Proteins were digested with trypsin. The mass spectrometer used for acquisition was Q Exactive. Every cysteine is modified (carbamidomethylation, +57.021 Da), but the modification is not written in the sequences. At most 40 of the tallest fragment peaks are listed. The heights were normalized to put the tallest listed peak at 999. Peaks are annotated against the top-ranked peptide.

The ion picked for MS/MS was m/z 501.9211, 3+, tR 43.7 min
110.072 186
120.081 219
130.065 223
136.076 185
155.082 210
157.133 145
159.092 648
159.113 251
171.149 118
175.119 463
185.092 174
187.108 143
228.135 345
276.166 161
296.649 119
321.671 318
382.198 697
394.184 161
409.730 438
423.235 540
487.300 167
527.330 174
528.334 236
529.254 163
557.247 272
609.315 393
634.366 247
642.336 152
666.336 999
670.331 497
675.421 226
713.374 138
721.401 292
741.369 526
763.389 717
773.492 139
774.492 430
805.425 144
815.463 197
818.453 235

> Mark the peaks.
110.072  imm H
120.081  imm F
136.076  imm Y
155.082  internal-PG
159.092  imm W
175.119  y(1)+
276.166  y(2)+
296.649  y(4)-NH3++
382.198  y(6)++
394.184  b(5)+
423.235  y(3)+
529.254  a(6)+
557.247  b(6)+
609.315  y(4)+
642.336  a(7)+
666.336  y(5)+
670.331  b(7)+
713.374  a(8)+
741.369  b(8)+
763.389  y(6)+

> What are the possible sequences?
AGGAHYLAPGWFTR, secure, 99%
Further peaks fit a co-eluting peptide: LAPSFAALGR/2 at m/z 501.79, with y(5)+ 487.300, y(6)+ 634.366, y(7)+ 721.401, y(8)+ 818.453